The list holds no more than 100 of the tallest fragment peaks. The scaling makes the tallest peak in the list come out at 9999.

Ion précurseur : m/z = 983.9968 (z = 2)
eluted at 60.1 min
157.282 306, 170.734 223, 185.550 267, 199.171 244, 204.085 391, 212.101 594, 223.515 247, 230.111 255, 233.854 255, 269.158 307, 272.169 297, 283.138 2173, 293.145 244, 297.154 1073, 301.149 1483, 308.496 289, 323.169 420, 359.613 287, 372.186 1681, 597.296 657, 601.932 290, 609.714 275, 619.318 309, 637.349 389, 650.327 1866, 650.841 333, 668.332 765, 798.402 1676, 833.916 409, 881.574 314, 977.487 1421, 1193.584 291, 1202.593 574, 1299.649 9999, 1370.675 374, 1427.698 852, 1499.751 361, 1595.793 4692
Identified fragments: 212.101: b2-H2O; 230.111: b2; 283.138: b3-H2O; 297.154: int. APAG; 301.149: b3; 323.169: int. PPQ; 372.186: b4; 597.296: b7; 637.349: y5; 650.327: y11 2+; 668.332: b8; 798.402: y15 2+; 833.916: y16 2+; 977.487: y8; 1202.593: y10; 1299.649: y11; 1370.675: y12; 1427.698: y13; 1595.793: y15
Leading candidate: (cam)-ATAAPAGAPPQPQDLEFTK (70%) or something else (30%)
Neutral mass: 1965.979 Da

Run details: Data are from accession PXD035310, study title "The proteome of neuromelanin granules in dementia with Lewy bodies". The sample was taken from Homo sapiens. For digestion, trypsin was used. MS/MS on Orbitrap Fusion Lumos, fragmentation by HCD.